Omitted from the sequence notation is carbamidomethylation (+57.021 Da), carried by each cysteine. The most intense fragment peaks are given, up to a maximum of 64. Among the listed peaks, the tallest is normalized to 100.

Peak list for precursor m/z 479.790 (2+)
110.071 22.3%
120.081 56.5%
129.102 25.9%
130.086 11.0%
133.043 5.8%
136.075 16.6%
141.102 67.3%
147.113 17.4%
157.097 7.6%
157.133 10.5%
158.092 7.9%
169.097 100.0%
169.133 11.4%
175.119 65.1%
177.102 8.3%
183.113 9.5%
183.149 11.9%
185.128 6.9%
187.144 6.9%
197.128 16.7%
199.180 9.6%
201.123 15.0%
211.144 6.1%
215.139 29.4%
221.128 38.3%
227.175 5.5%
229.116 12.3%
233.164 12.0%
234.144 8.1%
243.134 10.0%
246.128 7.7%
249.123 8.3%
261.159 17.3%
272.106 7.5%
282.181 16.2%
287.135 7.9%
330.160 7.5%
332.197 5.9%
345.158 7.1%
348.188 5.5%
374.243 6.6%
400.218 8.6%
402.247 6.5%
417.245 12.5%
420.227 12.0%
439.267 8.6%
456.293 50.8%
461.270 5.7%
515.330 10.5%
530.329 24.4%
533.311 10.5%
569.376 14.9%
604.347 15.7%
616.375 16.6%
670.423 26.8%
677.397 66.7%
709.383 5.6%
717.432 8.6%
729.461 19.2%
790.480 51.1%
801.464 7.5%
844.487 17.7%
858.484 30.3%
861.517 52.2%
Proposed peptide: PAIFILER
Probability correct: 0.99
PTMs: none; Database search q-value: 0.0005; Observed mass: 957.565 Da
Peak annotations: 169.097 [b2+], 141.102 [a2+], 677.397 [y5+], 175.119 [y1+], 120.081 [immonium F], 861.517 [y7+], 790.480 [y6+], 215.139 [int(LE-CO)], 530.329 [y4+], 844.487 [y7-NH3+], 261.159 [int(IF)], 282.181 [b3+], 417.245 [y3+], 233.164 [int(IF-CO)], 157.133 [int(AI-CO)], 243.134 [int(LE)], 199.180 [int(IL-CO)], 400.218 [y3-NH3+], 287.135 [y2-NH3+], 158.092 [y1-NH3+], 185.128 [int(AI)], 374.243 [int(IFI)], 332.197 [int(AIF)], 227.175 [int(IL)]

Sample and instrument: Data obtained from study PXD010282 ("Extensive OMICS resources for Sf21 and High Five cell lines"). Species listed for the study: Spodoptera frugiperda and Trichoplusia ni. The digest was prepared with trypsin. Charge deconvolution was applied to those fragments whose charge was readable.